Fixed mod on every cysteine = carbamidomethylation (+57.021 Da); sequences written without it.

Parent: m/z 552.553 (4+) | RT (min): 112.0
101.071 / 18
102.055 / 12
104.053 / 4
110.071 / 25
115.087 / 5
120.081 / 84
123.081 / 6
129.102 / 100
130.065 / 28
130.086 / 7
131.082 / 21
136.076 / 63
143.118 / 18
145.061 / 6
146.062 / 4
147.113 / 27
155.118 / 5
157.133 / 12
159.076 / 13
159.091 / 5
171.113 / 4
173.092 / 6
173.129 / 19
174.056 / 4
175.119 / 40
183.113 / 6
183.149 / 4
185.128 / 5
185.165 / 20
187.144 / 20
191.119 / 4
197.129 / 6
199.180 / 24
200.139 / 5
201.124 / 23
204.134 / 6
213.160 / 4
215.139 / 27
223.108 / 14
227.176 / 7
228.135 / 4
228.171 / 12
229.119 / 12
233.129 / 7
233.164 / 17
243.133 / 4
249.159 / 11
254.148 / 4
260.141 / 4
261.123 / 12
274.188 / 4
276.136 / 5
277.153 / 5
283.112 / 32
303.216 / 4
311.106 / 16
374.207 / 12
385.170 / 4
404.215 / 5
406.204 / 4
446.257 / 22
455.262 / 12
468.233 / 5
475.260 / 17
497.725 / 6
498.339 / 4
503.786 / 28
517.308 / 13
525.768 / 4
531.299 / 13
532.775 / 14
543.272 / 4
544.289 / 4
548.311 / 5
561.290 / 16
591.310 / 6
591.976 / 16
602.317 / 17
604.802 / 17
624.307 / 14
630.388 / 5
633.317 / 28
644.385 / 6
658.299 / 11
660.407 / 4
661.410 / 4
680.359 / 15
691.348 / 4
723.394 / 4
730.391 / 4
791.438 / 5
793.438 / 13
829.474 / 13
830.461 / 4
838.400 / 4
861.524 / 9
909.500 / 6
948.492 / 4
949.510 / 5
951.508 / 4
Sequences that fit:
1. VKPYIIDLGSGN[Deamidated]GTFLNNKR	99%
Modifications: deamidation on N12; Elemental formula: C99H159N27O30; Monoisotopic mass: 2206.1746 Da; Bonds covered: 12 of 19; From protein: Smad nuclear-interacting protein 1 (SNIP1, Q8TAD8); Location: 324-343; Taxon: Homo sapiens; Precursor neutral mass: 2206.183 Da; Order not fixed by the main ion series: V1-K2, P3-D7, G13-T14
Fragment annotation:
imm F 120.081
imm Y 136.076
y1 175.119
b2 228.171
y2 303.216
int PYI 374.207
y8^2+ 475.260
y4 531.299
y9^2+ 532.775
y10^2+ 561.290
int PYIID 602.317
y11^2+ 604.802
y12-H2O^2+ 624.307
y12^2+ 633.317
y5 644.385
y6 791.438
b7 829.474
y8 949.510

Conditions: The origin of the sample is Homo sapiens. Sample details: strain: primary erythroid progenitor (CFU-E) cells; material: whole cell lysate; clinical group: healthy donor; treatment: unstimulated, growth factor deprived; method: label-free LC-MS/MS, Q Exactive. Protease used: trypsin. The technique used to fragment the peptides was HCD.